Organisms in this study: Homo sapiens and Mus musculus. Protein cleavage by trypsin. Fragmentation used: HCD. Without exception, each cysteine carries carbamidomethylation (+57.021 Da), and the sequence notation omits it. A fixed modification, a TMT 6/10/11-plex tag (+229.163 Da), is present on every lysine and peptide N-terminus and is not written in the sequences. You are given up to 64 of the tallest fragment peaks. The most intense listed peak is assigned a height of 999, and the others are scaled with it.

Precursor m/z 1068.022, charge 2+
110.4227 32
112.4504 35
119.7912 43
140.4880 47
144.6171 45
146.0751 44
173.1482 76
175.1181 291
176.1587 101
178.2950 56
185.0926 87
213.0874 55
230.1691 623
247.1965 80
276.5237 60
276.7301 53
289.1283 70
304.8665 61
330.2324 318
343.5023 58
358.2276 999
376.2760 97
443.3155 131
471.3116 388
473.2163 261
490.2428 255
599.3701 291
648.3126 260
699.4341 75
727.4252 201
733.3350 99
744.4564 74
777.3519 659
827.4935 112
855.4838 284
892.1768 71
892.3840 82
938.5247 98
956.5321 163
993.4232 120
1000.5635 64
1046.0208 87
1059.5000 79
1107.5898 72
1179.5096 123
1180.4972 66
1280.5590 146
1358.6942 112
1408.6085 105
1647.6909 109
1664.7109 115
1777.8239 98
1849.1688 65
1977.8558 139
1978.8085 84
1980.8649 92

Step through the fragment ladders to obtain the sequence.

The precursor, m/z 1068.022 with charge state 2+, has neutral mass 2134.029 Da.

Beginning at water plus a proton (19.018), read the y ions from the C-terminus:
y1 175.1181: +156.1003 = R
y? 490.2428: +315.1247 = a gap (could be E + W, in either order)
y? 648.3126: +158.0698 = a gap (could be A + S, or G + T, in either order)
y? 777.3519: +129.0393 = E
y? 892.3840: +115.0321 = D
y? 993.4232: +101.0392 = T
y? 1179.5096: +186.0864 = W
y? 1280.5590: +101.0494 = T
y? 1408.6085: +128.0495 = Q
y? 1664.7109: +256.1024 = a mass that would fit Q + Q
Last y ion to whole peptide (MH+): 470.33 = an open gap

b series (read from the N-terminus; start 1.007, a proton):
b1 358.2276: +357.2203 = Q with the terminal +229.16
b2 471.3116: +113.0840 = L/I
b3 599.3701: +128.0585 = Q
b4 727.4252: +128.0551 = Q
b5 855.4838: +128.0586 = Q
b6 956.5321: +101.0483 = T
b? 1358.6942: +402.1621 = an open gap

Together the steps give QLQQQTWTDE[158.0698][315.1247]R, with each open stretch written as its mass. I and L are not distinguished.

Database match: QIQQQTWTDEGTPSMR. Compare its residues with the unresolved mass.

GT accounts for the 158.0698 gap (calc. 158.069).
PSM accounts for the 315.1247 gap (calc. 315.125).
Peptide mass: 2134.032 Da (calculated).

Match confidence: 99%
Peak assignments: 175.1181 is y1, 185.0926 is internal-PS, 230.1691 is tag ion, 289.1283 is y2-NH3, 330.2324 is a1, 358.2276 is b1, 443.3155 is a2, 471.3116 is b2, 473.2163 is y4-NH3, 490.2428 is y4, 599.3701 is b3, 648.3126 is y6, 699.4341 is a4, 727.4252 is b4, 777.3519 is y7, 827.4935 is a5, 855.4838 is b5, 892.3840 is y8, 938.5247 is b6-H2O, 956.5321 is b6, 993.4232 is y9, 1059.5000 is parent-NH3++, 1179.5096 is y10, 1280.5590 is y11, 1358.6942 is b9, 1408.6085 is y12, 1647.6909 is y14-NH3, 1664.7109 is y14, 1777.8239 is y15